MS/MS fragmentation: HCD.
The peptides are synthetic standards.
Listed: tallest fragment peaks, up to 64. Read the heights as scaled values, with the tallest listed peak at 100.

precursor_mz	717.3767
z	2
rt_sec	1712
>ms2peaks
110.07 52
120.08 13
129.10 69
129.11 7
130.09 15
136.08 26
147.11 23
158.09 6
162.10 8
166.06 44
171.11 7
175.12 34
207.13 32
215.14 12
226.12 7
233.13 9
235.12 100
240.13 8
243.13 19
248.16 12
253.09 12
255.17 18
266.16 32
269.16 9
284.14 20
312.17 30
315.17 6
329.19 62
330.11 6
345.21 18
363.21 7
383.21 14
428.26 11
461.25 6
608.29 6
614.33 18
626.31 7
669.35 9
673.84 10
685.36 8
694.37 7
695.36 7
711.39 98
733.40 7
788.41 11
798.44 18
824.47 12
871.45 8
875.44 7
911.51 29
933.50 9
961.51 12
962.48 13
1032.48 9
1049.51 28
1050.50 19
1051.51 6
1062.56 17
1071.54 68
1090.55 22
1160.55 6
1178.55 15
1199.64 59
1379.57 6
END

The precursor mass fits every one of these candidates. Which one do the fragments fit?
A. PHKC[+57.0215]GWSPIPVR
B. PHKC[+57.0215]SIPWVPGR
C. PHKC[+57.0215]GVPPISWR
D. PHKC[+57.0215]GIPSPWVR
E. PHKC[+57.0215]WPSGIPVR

PHKC[+57.0215]SIPWVPGR (B). In terms of matched b and y ions, the counts are 7 for A, 11 for B, 6 for C, 7 for D and 7 for E.

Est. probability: 99%
Annotation: 110.07 immonium H | 129.11 immonium R | 158.09 y1-NH3 | 175.12 y1 | 207.13 a2 | 235.12 b2 | 266.16 internal HK | 284.14 internal PW | 312.17 y3-NH3 | 329.19 y3 | 363.21 b3 | 383.21 internal PWV | 428.26 y4 | 614.33 y5 | 694.37 y6-NH3 | 711.39 y6 | 824.47 y7 | 911.51 y8 | 1071.54 y9 | 1199.64 y10